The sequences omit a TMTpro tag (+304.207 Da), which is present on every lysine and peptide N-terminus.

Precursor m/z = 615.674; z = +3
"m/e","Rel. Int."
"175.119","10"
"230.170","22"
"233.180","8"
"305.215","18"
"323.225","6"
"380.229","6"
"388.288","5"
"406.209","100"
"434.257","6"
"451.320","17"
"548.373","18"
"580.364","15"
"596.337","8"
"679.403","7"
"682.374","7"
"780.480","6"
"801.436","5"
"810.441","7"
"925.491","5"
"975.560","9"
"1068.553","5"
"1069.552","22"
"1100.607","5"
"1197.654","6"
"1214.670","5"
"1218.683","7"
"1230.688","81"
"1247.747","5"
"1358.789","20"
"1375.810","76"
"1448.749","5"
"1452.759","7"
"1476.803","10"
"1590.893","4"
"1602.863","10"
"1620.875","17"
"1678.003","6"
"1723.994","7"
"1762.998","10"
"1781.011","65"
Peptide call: LALW(+31.99)EGRSNAHVR
Chance of being right: 35%
Other contenders: anything else, 65%
Precursor neutral mass: 1844.000 Da
Fragment matches: 175.12 = y1+, 305.22 = tag ion, 596.34 = y5+, 682.37 = b9++

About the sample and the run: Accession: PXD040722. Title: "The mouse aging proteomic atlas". The sample derives from Mus musculus. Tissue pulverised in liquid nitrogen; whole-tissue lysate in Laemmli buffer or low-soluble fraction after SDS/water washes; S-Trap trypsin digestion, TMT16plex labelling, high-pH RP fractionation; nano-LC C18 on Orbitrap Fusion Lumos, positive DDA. Experimental condition: strain: C57BL/6J; genotype: wild type; mixed in run: ages 6, 15, 24 and 30 months. Enzymatic digestion was performed using trypsin. The instrument used was Orbitrap Fusion Lumos.